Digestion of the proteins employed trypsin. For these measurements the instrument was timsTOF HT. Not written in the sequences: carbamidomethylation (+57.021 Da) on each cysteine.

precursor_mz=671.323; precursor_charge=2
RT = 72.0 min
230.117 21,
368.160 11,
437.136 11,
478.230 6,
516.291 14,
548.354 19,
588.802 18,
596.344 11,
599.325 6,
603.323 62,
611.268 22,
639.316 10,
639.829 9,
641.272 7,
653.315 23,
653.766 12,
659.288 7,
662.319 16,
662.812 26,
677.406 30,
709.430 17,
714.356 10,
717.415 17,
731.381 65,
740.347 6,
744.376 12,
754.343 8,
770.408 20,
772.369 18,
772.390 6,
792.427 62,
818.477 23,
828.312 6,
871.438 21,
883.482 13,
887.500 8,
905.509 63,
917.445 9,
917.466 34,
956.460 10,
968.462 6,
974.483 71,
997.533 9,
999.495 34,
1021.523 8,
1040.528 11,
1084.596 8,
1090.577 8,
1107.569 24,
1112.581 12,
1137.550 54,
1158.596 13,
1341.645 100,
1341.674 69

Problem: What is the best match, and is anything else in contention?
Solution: M(+15.99)SSDLDEFILR (99%)

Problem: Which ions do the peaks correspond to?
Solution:
* 437.136 = b4
* 548.354 = y4
* 588.802 = y10-H2O 2+
* 662.319 = precursor-H2O 2+
* 662.812 = precursor-NH3 2+
* 677.406 = y5
* 792.427 = y6
* 887.500 = y7-H2O
* 905.509 = y7
* 1107.569 = y9
* 1341.645 = precursor